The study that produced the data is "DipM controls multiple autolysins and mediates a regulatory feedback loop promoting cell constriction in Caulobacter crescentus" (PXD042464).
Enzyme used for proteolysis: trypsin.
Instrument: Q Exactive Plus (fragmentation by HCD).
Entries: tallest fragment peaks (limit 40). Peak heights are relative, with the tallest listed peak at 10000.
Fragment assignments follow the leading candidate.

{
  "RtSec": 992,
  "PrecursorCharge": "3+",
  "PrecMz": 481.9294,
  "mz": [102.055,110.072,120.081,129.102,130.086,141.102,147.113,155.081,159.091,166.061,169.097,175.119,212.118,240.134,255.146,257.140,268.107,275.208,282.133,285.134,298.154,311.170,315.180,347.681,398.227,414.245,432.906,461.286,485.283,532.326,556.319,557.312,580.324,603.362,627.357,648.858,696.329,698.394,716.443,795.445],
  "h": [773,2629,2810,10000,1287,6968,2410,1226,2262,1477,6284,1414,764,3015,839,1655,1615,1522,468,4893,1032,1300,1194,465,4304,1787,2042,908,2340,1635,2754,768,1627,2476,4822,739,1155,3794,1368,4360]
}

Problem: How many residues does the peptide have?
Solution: 12 amino acid residues.

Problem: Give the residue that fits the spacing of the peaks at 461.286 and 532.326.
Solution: The separation is 71.040, consistent with alanine (A) at residue mass 71.037.

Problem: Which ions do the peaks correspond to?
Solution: 147.113 [y1 +K], 275.208 [y2 +K], 461.286 [y3 +W], 532.326 [y4 +A], 603.362 [y5 +A], 716.443 [y6 +L], 580.324 [y10++], 648.858 [y11++ +H], 432.906 [y11+++], 285.134 [b2 +FH], 129.102 [y1-H2O], 130.086 [y1-NH3], 414.245 [y7-H2O++], 257.140 [a2], 102.055 [immonium E], 110.072 [immonium H], 120.081 [immonium F], 159.091 [immonium W]

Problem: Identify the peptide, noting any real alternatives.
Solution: FHGEKELAAWKK (prob. 99%)